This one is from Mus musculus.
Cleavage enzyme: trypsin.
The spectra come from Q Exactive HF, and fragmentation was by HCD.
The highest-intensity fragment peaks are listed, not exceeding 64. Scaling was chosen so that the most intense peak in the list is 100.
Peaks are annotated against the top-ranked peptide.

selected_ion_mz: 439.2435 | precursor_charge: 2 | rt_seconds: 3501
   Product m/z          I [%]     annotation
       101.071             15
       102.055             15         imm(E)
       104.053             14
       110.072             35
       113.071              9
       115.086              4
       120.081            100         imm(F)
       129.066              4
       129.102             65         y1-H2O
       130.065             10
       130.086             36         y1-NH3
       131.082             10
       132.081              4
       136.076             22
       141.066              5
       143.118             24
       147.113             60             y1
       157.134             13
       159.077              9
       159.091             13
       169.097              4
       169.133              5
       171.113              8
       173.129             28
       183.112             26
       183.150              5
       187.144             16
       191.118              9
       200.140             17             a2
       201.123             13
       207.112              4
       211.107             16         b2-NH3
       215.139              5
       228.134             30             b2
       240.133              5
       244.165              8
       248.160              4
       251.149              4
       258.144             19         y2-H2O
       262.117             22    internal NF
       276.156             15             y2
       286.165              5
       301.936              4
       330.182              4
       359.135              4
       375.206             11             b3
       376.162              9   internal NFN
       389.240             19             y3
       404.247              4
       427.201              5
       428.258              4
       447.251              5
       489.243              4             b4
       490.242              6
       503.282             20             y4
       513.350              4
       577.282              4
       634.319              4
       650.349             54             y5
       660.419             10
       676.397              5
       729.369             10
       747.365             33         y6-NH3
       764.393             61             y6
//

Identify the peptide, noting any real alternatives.
LNFNLEK
Certainty: near certain

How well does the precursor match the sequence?
Error in ppm: +2.2 (calculated m/z 439.2425).

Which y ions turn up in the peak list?
y1, y2, y3, y4, y5 and y6.

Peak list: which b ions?
b2, b3 and b4.